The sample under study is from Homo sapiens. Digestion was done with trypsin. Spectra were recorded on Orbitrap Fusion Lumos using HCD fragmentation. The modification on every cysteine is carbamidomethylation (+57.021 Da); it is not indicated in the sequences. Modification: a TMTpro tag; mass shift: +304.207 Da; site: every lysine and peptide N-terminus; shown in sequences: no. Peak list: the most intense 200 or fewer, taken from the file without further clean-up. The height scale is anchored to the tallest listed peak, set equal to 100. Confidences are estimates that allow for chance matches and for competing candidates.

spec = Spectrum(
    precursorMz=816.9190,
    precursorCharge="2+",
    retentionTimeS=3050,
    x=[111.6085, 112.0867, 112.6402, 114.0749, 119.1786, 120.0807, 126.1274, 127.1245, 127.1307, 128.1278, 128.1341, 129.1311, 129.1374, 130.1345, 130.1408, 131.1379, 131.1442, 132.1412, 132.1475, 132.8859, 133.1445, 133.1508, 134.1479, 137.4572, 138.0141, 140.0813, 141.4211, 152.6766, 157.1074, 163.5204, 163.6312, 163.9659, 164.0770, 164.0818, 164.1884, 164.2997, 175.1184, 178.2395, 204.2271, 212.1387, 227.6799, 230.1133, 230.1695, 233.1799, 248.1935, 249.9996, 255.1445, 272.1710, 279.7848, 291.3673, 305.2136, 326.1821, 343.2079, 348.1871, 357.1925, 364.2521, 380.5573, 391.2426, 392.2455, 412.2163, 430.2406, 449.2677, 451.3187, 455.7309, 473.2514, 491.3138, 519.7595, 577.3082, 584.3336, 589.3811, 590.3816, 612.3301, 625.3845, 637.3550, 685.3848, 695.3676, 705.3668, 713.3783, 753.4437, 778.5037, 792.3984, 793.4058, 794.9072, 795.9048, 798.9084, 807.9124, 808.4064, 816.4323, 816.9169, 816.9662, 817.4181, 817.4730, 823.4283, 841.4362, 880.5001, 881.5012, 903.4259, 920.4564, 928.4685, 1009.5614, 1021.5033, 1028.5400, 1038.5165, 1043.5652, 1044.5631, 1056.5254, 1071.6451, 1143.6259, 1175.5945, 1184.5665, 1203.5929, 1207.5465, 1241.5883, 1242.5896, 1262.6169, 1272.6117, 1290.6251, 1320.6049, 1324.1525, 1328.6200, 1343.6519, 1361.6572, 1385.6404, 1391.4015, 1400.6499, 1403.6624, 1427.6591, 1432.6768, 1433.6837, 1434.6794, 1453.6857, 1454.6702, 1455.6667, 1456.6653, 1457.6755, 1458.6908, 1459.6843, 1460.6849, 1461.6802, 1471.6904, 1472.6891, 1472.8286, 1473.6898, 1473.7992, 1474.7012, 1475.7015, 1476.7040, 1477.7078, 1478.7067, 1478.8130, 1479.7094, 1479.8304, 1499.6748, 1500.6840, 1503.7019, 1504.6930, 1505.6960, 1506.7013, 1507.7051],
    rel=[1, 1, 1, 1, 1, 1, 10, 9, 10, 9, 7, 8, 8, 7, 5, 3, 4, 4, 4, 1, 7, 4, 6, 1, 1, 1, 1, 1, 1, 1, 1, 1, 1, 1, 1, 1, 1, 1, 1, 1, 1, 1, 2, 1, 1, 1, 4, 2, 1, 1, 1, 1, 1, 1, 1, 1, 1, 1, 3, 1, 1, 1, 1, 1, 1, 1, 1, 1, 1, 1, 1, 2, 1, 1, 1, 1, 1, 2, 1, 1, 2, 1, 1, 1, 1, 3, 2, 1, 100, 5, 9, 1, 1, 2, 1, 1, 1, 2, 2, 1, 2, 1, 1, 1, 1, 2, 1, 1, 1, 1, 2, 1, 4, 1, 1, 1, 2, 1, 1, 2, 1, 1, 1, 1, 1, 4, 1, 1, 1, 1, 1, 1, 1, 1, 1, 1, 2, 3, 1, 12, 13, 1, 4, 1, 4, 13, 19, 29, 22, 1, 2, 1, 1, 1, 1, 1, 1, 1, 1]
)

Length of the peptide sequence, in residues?
Residue count: 12.

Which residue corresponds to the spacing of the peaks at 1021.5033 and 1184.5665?
The peaks are 163.0632 apart, matching tyrosine (Y) with residue mass 163.0633.

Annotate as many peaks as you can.
175.1184 y_1, 272.1710 y_2, 343.2079 y_3, 430.2406 y_4, 577.3082 y_5, 705.3668 y_6, 792.3984 y_7, 920.4564 y_8, 1021.5033 y_9, 1184.5665 y_10, 1241.5883 y_11, 392.2455 b_1, 449.2677 b_2, 612.3301 b_3, 713.3783 b_4, 841.4362 b_5, 928.4685 b_6, 1056.5254 b_7, 1203.5929 b_8, 1290.6251 b_9, 1361.6572 b_10, 157.1074 y_1-H2O, 255.1445 y_2-NH3, 326.1821 y_3-NH3, 903.4259 y_8-NH3, 695.3676 b_4-H2O, 823.4283 b_5-H2O, 1038.5165 b_7-H2O, 1272.6117 b_9-H2O, 1343.6519 b_10-H2O, 364.2521 a_1, 584.3336 a_3, 685.3848 a_4, 1175.5945 a_8, 807.9124 prec-H2O^2+, 816.9169 prec^2+, 112.0867 imm. R-NH3, 120.0807 imm. F, 305.2136 intact tag, 126.1274 reporter, 127.1245 reporter, 127.1307 reporter, 128.1278 reporter, 128.1341 reporter, 129.1311 reporter, 129.1374 reporter, 130.1345 reporter, 130.1408 reporter, 131.1379 reporter, 131.1442 reporter, 132.1412 reporter, 132.1475 reporter, 133.1445 reporter, 133.1508 reporter, 134.1479 reporter, 793.4058 y_7 iso1, 817.4181 prec^2+ iso1, 1242.5896 y_11 iso1

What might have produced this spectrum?
SGYTQSQFSAPR
Estimated probability: 99%
Lower-ranked matches: none found